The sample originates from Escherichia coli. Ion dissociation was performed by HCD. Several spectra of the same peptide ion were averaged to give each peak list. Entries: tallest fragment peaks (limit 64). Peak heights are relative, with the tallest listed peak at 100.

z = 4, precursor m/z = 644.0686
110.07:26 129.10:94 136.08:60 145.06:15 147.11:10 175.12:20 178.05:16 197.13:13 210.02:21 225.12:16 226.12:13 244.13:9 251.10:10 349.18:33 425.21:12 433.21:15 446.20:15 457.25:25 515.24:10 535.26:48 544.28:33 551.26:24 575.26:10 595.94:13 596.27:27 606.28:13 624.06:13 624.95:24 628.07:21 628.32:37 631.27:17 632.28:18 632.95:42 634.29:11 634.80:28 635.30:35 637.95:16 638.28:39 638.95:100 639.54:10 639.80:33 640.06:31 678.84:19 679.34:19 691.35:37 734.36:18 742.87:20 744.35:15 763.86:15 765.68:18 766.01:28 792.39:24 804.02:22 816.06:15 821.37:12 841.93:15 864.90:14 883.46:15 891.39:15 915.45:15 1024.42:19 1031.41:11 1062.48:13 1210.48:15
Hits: {"KDDGNTIM(+15.99)VVQKQGNTHFSPGQR": 0.99}
PTMs: oxidation on M8
Molecular formula: C107H173N35O37S
Residues the ladder does not order: K1-D2, D3-T6, K12-H17, P20-Q22
Peak annotations:
110.07 26 imm(H)
129.10 94 ?
136.08 60 ?
145.06 15 ?
147.11 10 ?
175.12 20 y1
178.05 16 ?
197.13 13 ?
210.02 21 ?
225.12 16 ?
226.12 13 b2-H2O
244.13 9 b2
251.10 10 ?
349.18 33 ?
425.21 12 ?
433.21 15 ?
446.20 15 b8++
457.25 25 y4
515.24 10 ?
535.26 48 ?
544.28 33 y5
551.26 24 ?
575.26 10 ?
595.94 13 ?
596.27 27 ?
606.28 13 y11-NH3++
624.06 13 ?
624.95 24 ?
628.07 21 p-CH4SO++++
628.32 37 p-CH4SO++++ iso1
631.27 17 b6
632.28 18 ?
632.95 42 ?
634.29 11 ?
634.80 28 ?
635.30 35 ?
637.95 16 ?
638.28 39 ?
638.95 100 ?
639.54 10 ?
639.80 33 p-NH3++++
640.06 31 p-NH3++++ iso1
678.84 19 y12++
679.34 19 y12++ iso1
691.35 37 y6
734.36 18 y13-NH3++
742.87 20 y13++
744.35 15 b7
763.86 15 ?
765.68 18 ?
766.01 28 ?
792.39 24 ?
804.02 22 ?
816.06 15 ?
821.37 12 ?
841.93 15 y15++
864.90 14 ?
883.46 15 y16-CH4SO++
891.39 15 b8
915.45 15 y16++
1024.42 19 ?
1031.41 11 ?
1062.48 13 ?
1210.48 15 ?